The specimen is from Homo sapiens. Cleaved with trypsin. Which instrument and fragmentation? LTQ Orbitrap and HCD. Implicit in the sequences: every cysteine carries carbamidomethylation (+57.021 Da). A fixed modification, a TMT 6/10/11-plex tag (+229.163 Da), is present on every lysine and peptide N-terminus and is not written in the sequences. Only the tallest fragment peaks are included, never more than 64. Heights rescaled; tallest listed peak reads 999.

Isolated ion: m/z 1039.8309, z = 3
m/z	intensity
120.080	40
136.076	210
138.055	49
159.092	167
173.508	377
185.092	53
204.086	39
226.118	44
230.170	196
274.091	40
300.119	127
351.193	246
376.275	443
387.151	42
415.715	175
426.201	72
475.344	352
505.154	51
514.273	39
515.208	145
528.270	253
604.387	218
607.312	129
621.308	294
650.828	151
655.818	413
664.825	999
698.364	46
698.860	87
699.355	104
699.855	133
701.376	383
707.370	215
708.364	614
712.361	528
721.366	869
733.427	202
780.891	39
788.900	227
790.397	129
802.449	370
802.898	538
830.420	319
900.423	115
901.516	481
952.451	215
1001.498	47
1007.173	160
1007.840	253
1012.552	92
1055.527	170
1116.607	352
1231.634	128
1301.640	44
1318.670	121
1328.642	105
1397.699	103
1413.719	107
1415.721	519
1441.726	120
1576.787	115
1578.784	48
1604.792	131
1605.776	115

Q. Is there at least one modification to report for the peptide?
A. Yes, it has phosphorylation on S18.

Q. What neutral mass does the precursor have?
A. Neutral mass: 3116.471 Da; formula: (m/z − 1.00728) × 3.

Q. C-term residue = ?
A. Residue: lysine (K).

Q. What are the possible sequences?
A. ERADEPQWSLYPSDSQVS[Phospho]EEVK (0.98)

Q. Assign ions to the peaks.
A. 136.076: Imm-Y, 159.092: Imm-W, 185.092: int PS, 226.118: int PQ, 230.170: whole tag, 300.119: int PSD, 351.193: b4++, 376.275: y1, 387.151: int PSDS, 415.715: b5++, 475.344: y2, 515.208: int PSDSQ, 528.270: b7++, 604.387: y3, 621.308: b8++, 655.818: b9-H2O++, 664.825: b9++, 701.376: b4, 708.364: y11-H3PO4++, 712.361: b10-H2O++, 721.366: b10++, 733.427: y4, 802.449: y5-H3PO4, 802.898: b11++, 830.420: b5, 900.423: y5, 901.516: y6-H3PO4, 952.451: b14++, 1007.173: p-H3PO4+++, 1055.527: b7, 1116.607: y8-H3PO4, 1231.634: y9-H3PO4, 1318.670: y10-H3PO4, 1328.642: b9, 1415.721: y11-H3PO4, 1441.726: b10, 1576.787: a11, 1578.784: y12-H3PO4, 1604.792: b11

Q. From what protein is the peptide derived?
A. Secretogranin-1 (CHGB, P05060), residues 132 to 153.